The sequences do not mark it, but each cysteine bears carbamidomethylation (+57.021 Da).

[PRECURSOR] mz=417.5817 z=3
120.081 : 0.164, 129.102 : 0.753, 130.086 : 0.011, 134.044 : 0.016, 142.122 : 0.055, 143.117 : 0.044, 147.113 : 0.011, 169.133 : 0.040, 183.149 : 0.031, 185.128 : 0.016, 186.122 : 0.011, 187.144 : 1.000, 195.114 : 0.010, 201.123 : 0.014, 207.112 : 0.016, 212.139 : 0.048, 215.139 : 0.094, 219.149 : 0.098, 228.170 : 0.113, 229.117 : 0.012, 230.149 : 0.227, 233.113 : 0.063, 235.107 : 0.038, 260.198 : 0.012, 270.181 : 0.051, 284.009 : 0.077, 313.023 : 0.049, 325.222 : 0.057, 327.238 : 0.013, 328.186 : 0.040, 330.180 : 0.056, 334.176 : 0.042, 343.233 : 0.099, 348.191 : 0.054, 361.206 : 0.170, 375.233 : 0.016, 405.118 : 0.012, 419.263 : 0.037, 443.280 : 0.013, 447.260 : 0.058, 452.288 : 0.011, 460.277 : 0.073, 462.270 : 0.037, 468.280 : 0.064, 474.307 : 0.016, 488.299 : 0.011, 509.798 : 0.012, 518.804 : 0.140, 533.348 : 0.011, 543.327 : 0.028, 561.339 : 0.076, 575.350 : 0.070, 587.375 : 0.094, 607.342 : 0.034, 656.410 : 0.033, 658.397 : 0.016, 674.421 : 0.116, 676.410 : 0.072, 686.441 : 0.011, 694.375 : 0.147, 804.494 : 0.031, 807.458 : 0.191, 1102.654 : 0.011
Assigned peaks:
134.044  y1
233.113  y2
361.206  y3
460.277  y4
607.342  y5
694.375  y6
807.458  y7
468.280  y8 2+
518.804  y9 2+
575.350  y10 2+
215.139  b2
509.798  y9-H2O 2+
270.181  b5-H2O 2+
187.144  a2
201.123  int LS
207.112  int SF-CO
212.139  int TK-H2O
228.170  int VK
230.149  int TK
235.107  int SF
325.222  int ITK-H2O
327.238  int VKV
330.180  int LSF-H2O
334.176  int SFV
343.233  int ITK
348.191  int LSF
447.260  int LSFV
462.270  int SFVK
474.307  int FVKV
120.081  imm. F
Call: TITKLSFVKVD
How sure: very strong
Mods: none | Molecular formula: C58H99N13O17 | Theoretical neutral mass: 1249.7282 Da | Protein: Alpha-2-macroglobulin (A2M, P01023) | Observed mass: 1249.723 Da

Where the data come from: The sample comes from Homo sapiens. The technique used to fragment the peptides was HCD.